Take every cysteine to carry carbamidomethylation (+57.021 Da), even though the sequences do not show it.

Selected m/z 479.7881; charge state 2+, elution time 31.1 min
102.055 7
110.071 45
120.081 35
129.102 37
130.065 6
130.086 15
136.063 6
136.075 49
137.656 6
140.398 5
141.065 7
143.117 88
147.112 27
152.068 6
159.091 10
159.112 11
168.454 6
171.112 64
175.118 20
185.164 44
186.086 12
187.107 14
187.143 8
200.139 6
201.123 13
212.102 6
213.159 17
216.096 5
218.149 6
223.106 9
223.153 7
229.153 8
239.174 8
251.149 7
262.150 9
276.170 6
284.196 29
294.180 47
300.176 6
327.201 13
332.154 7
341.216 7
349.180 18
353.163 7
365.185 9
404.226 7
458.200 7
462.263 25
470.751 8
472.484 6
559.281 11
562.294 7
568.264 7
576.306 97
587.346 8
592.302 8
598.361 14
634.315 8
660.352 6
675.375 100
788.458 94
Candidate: AVIVNLSSR (prob. 0.99)
Modified residues: none | Elemental formula: C41H75N13O13 | Matched intensity: 55% | Backbone bonds with an ion: 7 of 8 | Observed mass: 957.562 Da | Order not fixed by the main ion series: A1-V2
Annotated peaks: y1 = 175.118, y2 = 262.150, y3 = 349.180, y4 = 462.263, y5 = 576.306, y6 = 675.375, y7 = 788.458, b2 = 171.112, b3 = 284.196, y3-NH3 = 332.154, y5-NH3 = 559.281, a2 = 143.117, int(VI-CO) = 185.164, int(LS) = 201.123, int(VI) = 213.159, int(IVN) = 327.201

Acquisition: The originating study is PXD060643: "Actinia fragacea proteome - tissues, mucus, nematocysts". The biological material was derived from Actinia fragacea. The sample: extract: SDT buffer protein extract, trypsin digest. Cleavage enzyme: trypsin. Instrument | Q Exactive HF.